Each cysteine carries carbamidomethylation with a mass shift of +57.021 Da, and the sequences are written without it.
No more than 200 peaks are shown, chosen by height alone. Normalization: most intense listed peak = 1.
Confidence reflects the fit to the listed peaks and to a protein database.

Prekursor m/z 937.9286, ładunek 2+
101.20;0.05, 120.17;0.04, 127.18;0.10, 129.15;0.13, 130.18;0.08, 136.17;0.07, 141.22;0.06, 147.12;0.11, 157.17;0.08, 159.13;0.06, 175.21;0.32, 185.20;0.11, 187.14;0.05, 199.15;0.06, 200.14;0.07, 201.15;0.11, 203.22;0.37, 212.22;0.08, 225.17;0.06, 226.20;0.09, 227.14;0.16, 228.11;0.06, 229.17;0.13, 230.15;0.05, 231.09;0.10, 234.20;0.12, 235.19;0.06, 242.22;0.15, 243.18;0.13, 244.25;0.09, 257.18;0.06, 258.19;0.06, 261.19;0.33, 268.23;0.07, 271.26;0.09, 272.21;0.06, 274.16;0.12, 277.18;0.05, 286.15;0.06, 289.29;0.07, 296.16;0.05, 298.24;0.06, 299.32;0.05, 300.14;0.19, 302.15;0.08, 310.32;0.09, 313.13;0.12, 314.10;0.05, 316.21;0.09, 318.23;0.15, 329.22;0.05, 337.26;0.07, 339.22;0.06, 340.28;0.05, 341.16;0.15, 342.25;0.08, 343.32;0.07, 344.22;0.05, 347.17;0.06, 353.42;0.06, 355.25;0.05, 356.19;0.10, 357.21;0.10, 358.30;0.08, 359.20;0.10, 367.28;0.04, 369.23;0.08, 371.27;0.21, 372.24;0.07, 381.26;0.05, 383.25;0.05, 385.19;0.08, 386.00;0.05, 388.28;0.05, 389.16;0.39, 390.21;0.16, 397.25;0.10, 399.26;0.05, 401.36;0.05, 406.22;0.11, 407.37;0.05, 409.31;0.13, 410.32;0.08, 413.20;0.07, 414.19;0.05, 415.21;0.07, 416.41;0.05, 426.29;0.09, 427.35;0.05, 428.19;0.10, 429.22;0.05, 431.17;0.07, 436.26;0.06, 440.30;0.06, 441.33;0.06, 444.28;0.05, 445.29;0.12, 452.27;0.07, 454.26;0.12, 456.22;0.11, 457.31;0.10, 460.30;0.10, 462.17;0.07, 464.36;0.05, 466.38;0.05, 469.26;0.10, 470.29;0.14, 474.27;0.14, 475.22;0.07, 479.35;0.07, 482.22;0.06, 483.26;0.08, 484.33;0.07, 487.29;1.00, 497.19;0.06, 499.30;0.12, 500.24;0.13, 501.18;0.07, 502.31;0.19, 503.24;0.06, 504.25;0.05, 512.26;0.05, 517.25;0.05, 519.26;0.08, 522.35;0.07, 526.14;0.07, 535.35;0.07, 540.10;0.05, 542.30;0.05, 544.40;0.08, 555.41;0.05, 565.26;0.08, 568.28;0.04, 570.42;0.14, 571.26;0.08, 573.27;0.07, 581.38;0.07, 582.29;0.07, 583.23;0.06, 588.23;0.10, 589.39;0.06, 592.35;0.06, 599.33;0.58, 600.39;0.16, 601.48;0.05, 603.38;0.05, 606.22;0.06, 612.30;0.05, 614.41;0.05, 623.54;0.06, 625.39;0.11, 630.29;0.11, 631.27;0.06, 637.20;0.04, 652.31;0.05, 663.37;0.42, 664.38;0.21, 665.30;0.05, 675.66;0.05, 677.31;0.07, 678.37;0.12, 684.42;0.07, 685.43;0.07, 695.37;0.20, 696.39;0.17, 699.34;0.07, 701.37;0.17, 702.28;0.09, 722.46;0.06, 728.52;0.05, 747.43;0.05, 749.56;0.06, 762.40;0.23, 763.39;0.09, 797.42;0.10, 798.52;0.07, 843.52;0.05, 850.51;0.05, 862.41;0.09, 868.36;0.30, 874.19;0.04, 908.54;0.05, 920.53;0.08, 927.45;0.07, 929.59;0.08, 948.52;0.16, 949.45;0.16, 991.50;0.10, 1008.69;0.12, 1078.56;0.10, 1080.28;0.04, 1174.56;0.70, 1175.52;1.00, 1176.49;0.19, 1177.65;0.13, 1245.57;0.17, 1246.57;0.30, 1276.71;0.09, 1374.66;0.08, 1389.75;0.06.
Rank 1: AMADLQAPEWVGAECAR
Posterior probability: 0.99
PTMs: only the fixed ones | Molecular formula: C79H123N23O26S2 | Calculated mass: 1873.8451 Da | Error: -1.3 ppm | Precursor neutral mass: 1873.843 Da
Explained peaks:
- y1-H2O, 157.17
- imm(W), 159.13
- y1, 175.21
- b2-H2O, 185.20
- b2, 203.22
- y2-NH3, 229.17
- b3, 274.16
- b4-H2O, 371.27
- b4-H2O 13C, 372.24
- y3-H2O, 388.28
- b4, 389.16
- y3, 406.22
- a5, 474.27
- b5, 502.31
- b5 13C, 503.24
- y4-H2O, 517.25
- y4, 535.35
- b6-H2O, 612.30
- b6, 630.29
- b6 13C, 631.27
- y6, 663.37
- y6 13C, 664.38
- b7-NH3, 684.42
- b7, 701.37
- b7 13C, 702.28
- y7, 762.40
- y7 13C, 763.39
- b9, 927.45
- y8, 948.52
- y10, 1174.56
- y11, 1245.57

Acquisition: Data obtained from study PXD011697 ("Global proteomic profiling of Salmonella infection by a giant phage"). Species: Salmonella phage SPN3US. Conditions of this sample: material: cells; medium: M9CA medium with glucose. enzyme=trypsin. Spectra were acquired on Orbitrap Fusion Lumos. Fragment masses are of low resolution, good to about 0.5 m/z.